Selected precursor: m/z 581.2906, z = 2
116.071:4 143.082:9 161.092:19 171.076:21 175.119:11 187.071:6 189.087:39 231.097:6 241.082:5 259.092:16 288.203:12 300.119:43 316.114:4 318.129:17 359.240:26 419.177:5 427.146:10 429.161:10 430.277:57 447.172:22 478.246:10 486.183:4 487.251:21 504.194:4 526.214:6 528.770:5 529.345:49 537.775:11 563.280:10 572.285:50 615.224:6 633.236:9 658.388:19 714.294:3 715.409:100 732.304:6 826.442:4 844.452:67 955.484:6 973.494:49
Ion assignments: 715.409 [y7], 844.452 [y8], 430.277 [y4], 572.285 [prec-18^2], 973.494 [y9], 529.345 [y5], 300.119 [b3-18], 189.087 [b2], 359.240 [y3], 447.172 [b4], 487.251 [y9^2], 171.076 [b2-18], 161.092 [a2], 658.388 [y6], 318.129 [b3], 259.092 [internal EE], 288.203 [y2], 537.775 [y10^2], 175.119 [y1], 429.161 [b4-18], 478.246 [y9-18^2], 143.082 [internal AA], 633.236 [b6], 615.224 [b6-18], 231.097 [internal TE], 955.484 [y9-18], 732.304 [b7], 187.071 [internal EG], 419.177 [a4], 241.082 [internal EE-18], 528.770 [y10-18^2], 504.194 [b5], 826.442 [y8-18], 486.183 [b5-18], 316.114 [internal EEG], 714.294 [b7-18]
Proposed peptides: {"STEEGEVAALR": "secure, 99%"}
Modified residues: none
Formula: C47H80N14O20
Monoisotopic mass: 1160.5673 Da
Explained intensity: 96%
Cleavages seen: 10 of 10

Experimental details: Recorded for this sample: run type: standard. MS2 fragmentation method: HCD. Sample: chemically synthesised peptides.